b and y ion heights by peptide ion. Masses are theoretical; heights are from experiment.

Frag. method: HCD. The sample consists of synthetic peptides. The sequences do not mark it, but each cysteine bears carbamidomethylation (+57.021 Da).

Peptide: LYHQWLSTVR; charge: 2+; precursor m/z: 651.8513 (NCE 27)
175.119;5 y1
274.187;1 y2
277.155;2 b2
375.235;2 y3
414.214;25 b3
445.248;2 y7++
462.267;10 y4
513.778;100 y8++
542.272;10 b4
575.351;14 y5
595.309;16 y9++
728.352;5 b5
761.430;34 y6
841.436;4 b6
889.489;37 y7
1026.548;11 y8

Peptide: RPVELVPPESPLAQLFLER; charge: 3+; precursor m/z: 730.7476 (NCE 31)
175.119;8 y1
298.182;2 b5++
304.162;4 y2
347.716;2 b6++
396.242;3 b7++
417.246;6 y3
482.272;5 b4
543.819;19 y9++
552.806;2 b10++
564.314;16 y4
587.335;4 y10++
595.356;18 b5
601.332;3 b11++
657.874;2 b12++
677.398;18 y5
693.393;3 b13++
694.425;100 b6
700.383;6 y12++
748.909;56 y13++
757.422;1 b14++
791.477;1 b7
805.457;20 y6
813.964;2 b15++
876.494;30 y7
989.578;14 y8
1017.573;14 b9
1086.631;32 y9
1104.605;20 b10
1173.663;10 y10
1302.705;4 y11
1314.742;1 b12
1385.779;1 b13
1399.758;9 y12
1496.811;2 y13

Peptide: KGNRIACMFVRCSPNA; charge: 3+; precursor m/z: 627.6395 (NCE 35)
186.124;8 b2
204.098;23 y2
228.638;12 b4++
300.167;8 b3
301.151;65 y3
320.698;27 b6++
400.713;58 b7++
456.268;12 b4
466.234;38 b8++
539.768;23 b9++
589.302;15 b10++
640.389;15 b6
667.353;35 b11++
704.314;27 y6
747.368;23 b12++
790.884;100 b13++
791.376;96 y13++
803.383;50 y7
876.908;58 y15++
896.432;42 b15++
931.460;15 b8
950.451;31 y8

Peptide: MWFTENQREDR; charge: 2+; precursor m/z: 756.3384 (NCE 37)
175.119;100 y1
318.127;76 b2
409.199;20 y6++
419.188;13 y3
465.195;12 b3
524.244;4 y8++
597.779;15 y9++
690.818;21 y10++
1047.481;3 y8
1093.488;4 b8
1222.531;7 b9
1337.558;28 b10

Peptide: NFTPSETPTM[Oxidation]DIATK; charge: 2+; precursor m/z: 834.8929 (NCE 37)
147.113;12 y1
248.160;19 y2
262.119;100 b2
319.198;22 y3
363.166;30 b3
432.282;18 y4
446.726;5 y8++
547.309;15 y5
694.344;6 y6
795.392;5 y7
892.444;59 y8
993.492;17 y9
1122.535;5 y10
1209.567;11 y11
1306.620;20 y12